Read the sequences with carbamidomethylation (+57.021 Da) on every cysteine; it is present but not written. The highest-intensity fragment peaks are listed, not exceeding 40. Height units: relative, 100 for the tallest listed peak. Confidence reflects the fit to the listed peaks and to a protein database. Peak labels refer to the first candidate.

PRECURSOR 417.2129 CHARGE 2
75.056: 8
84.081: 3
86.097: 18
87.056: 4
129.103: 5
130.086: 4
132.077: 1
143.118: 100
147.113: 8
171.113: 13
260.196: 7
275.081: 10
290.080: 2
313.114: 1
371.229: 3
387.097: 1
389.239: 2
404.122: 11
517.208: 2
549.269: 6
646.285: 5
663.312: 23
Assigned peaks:
* 147.11 = y1
* 260.20 = y2
* 389.24 = y3
* 549.27 = y4
* 663.31 = y5
* 171.11 = b2
* 129.10 = y1-H2O
* 130.09 = y1-NH3
* 371.23 = y3-H2O
* 646.29 = y5-NH3
* 143.12 = a2
* 275.08 = internal NC
* 290.08 = internal CE
* 404.12 = internal NCE
* 517.21 = internal INCE
* 84.08 = imm K-NH3
* 86.10 = imm L/I
* 87.06 = imm N
Proposed sequence: GINCELK (99%)
PTMs: only the fixed ones | Molecular formula: C34H60N10O12S | Calculated mass: 832.4113 Da | Share of listed intensity explained: 95% | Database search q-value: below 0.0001 | Protein match: Beta-ureidopropionase (100114526, A0A7M7G229) | Residues: 53-59 | Species: Nasonia vitripennis

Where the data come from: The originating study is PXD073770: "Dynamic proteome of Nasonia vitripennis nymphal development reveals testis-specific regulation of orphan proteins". Sample: Nasonia vitripennis. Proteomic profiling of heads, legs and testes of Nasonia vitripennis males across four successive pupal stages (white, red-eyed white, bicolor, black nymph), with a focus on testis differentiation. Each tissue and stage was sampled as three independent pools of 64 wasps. For digestion, trypsin was used. Acquisition was done on Q Exactive HF.